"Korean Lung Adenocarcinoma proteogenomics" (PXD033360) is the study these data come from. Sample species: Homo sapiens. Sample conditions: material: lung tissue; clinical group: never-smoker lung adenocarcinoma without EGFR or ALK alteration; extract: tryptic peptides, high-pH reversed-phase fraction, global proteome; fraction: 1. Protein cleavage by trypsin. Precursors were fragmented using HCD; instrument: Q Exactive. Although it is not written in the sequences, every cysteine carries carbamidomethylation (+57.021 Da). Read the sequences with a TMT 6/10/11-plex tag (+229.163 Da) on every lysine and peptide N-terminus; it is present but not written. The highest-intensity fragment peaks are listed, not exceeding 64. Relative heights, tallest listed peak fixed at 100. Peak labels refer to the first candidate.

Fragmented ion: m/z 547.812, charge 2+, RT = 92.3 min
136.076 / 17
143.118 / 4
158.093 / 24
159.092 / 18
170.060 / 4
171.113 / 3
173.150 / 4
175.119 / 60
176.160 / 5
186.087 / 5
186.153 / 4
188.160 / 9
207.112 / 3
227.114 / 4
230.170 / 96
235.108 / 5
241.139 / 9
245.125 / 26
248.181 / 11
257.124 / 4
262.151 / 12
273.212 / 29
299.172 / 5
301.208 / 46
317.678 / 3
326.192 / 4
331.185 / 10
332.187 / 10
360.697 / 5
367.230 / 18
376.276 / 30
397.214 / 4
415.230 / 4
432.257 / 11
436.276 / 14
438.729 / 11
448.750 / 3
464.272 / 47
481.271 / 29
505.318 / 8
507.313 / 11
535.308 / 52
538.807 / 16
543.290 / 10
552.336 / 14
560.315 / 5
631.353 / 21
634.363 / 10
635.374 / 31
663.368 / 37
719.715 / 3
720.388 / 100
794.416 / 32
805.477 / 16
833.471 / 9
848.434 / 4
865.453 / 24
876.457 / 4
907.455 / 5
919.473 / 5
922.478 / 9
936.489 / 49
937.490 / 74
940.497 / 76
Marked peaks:
* 720.388 = b5
* 230.170 = cleaved tag
* 175.119 = y1
* 535.308 = b3
* 464.272 = b2
* 301.208 = b1
* 663.368 = b4
* 794.416 = y7
* 635.374 = a4
* 273.212 = a1
* 245.125 = y2-NH3
* 158.093 = y1-NH3
* 631.353 = y6
* 136.076 = imm. Y
* 538.807 = precursor-H2O++
* 805.477 = a6
* 436.276 = a2
* 262.151 = y2
* 432.257 = y4
* 507.313 = a3
* 543.290 = y5-NH3
* 833.471 = b6
* 186.087 = int. QG
* 235.108 = int. YA
* 299.172 = int. QGI
* 560.315 = y5
* 257.124 = int. AQG
* 143.118 = int. GI-CO
* 415.230 = y4-NH3
* 207.112 = int. YA-CO
* 171.113 = int. GI
Leading candidate: AYAQGISR
Reliability: high
Alternative assignments: n/a
Chemical formula: C45[13C]4H80N13[15N]O14
Bonds covered: 7 of 7
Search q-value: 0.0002
Protein match: Citrate synthase, mitochondrial (CS, O75390)
Taxon: Homo sapiens
Observed mass: 1093.609 Da